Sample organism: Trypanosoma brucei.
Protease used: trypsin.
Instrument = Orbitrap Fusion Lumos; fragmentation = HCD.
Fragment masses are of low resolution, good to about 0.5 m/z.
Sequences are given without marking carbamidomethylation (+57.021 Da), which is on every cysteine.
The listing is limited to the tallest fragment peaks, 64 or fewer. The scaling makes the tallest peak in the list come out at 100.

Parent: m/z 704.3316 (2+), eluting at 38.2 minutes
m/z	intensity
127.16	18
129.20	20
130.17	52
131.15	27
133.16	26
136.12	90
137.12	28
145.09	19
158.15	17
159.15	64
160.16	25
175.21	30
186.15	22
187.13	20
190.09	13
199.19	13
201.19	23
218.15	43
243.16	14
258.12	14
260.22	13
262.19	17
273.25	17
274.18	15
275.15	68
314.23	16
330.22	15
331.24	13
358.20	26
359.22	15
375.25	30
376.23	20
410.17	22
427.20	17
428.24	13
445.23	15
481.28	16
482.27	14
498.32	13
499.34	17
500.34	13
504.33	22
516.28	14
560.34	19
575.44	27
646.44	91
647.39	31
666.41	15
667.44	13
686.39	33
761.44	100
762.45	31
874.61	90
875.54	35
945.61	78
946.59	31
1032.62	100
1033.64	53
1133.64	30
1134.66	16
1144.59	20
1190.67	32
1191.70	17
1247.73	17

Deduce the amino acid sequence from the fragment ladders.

The 2+ precursor at m/z 704.3316 corresponds to a neutral mass of 1406.649 Da.

y ladder, starting at 19.018 for water plus a proton, read from the C-terminus:
y1 175.21: +156.19 = R
y2 262.19: +86.98 = S
y3 375.25: +113.06 = L/I
y4 504.33: +129.08 = E
y5 575.44: +71.11 = A
y6 646.44: +71.00 = A
y7 761.44: +115.00 = D
y8 874.61: +113.17 = L/I
y9 945.61: +71.00 = A
y10 1032.62: +87.01 = S
y11 1133.64: +101.02 = T
y12 1190.67: +57.03 = G
y13 1247.73: +57.06 = G
From the final y ion to the whole peptide (MH+): 159.93 = C(+57.02)

b series, read from the N-terminus, starting from a proton (1.007):
b2 218.15: +217.14 = a gap that may be C(+57.02) + G (this step gives no order)
b3 275.15: +57.00 = G
b4 376.23: +101.08 = T

It matches CGGTSALDAAELSR, which is 1406.646 Da by calculation. These steps cannot tell L from I.

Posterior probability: 99%
Interpreted peaks:
* 133.16 = a1
* 158.15 = y1-17
* 175.21 = y1
* 190.09 = a2
* 218.15 = b2
* 262.19 = y2
* 275.15 = b3
* 358.20 = b4-18
* 375.25 = y3
* 376.23 = b4
* 445.23 = b5-18
* 504.33 = y4
* 516.28 = b6-18
* 575.44 = y5
* 646.44 = y6
* 761.44 = y7
* 874.61 = y8
* 875.54 = y8 M+1
* 945.61 = y9
* 946.59 = y9 M+1
* 1032.62 = y10
* 1033.64 = y10 M+1
* 1133.64 = y11
* 1134.66 = y11 M+1
* 1190.67 = y12
* 1191.70 = y12 M+1
* 1247.73 = y13